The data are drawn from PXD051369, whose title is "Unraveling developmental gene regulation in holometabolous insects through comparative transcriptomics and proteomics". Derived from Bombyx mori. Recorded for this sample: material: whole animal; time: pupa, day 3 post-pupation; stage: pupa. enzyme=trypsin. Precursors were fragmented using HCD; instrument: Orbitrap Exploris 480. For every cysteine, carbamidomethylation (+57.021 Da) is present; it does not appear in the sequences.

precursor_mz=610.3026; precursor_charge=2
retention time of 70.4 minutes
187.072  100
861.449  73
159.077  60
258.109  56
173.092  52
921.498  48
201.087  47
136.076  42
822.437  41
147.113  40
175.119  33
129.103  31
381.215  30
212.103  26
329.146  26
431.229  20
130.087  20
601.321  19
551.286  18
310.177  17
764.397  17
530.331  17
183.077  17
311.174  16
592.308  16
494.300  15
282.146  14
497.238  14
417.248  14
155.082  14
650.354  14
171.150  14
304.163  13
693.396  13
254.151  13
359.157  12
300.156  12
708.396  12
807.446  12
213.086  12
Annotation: 147.113 = y1 +K; 551.286 = y5; 650.354 = y6 +V; 764.397 = y7 +N; 861.449 = y8 +P; 431.229 = y8^2; 187.072 = b2 +DA; 258.109 = b3 +A; 359.157 = b4 +T; 129.103 = y1-H2O; 130.087 = y1-NH3; 159.077 = a2; 311.174 = int(PNV); 497.238 = int(PNVAD)
Proposed sequence: DAATPNVADAFK, confident
Modifications: none | Explained intensity: 46% | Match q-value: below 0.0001 | Protein: CRAL-TRIO domain-containing protein (A0A8R2AJ51) | Species: Bombyx mori | Neutral mass: 1218.591 Da
Likely co-fragmented peptide: EAVVNDVIAYK [z=2] - 201.087 = b2; 300.156 = b3; 310.177 = y2; 381.215 = y3; 494.300 = y4; 708.396 = y6; 822.437 = y7